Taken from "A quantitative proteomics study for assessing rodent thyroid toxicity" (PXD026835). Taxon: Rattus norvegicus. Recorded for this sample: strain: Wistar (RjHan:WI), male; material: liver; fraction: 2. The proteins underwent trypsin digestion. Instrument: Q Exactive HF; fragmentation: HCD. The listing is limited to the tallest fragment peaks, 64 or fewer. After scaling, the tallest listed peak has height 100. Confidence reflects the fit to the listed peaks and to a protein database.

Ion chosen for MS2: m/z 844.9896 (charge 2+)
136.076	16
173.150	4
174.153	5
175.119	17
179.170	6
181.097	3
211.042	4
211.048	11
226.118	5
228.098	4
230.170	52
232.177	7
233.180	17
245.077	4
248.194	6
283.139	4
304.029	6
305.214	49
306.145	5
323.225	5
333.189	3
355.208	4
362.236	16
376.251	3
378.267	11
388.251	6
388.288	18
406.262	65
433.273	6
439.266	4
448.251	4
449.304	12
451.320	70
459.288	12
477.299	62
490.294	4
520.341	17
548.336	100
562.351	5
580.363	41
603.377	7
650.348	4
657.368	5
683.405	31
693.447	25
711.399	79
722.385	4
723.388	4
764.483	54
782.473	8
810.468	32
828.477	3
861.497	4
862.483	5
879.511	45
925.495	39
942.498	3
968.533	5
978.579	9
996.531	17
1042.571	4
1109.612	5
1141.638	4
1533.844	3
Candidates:
1. [+304.2071]-TAAYVN[+0.9840]AIEK[+304.2071] (almost certain)
PTMs: a TMTpro tag on the N-terminus, deamidation on N6 and a TMTpro tag on K10; Precursor error: +0.3 ppm; Intensity explained: 76%; Measured neutral mass: 1687.965 Da; Order not shown by the fragments: none
Peak annotations:
  451.32 y1 +K[+304.2071]
  580.36 y2 +E
  693.45 y3 +I
  764.48 y4 +A
  879.51 y5 +N[+0.9840]
  978.58 y6 +V
  1141.64 y7 +Y
  406.26 b1 +[+304.2071]-T
  477.30 b2 +A
  548.34 b3 +A
  711.40 b4 +Y
  810.47 b5 +V
  925.50 b6 +N[+0.9840]
  996.53 b7 +A
  1109.61 b8 +I
  562.35 y2-H2O
  861.50 y5-H2O
  862.48 y5-NH3
  459.29 b2-H2O
  378.27 a1
  449.30 a2
  520.34 a3
  683.41 a4
  782.47 a5
  968.53 a7
  306.15 int(AAY)
  136.08 Y immonium
  305.21 tag ion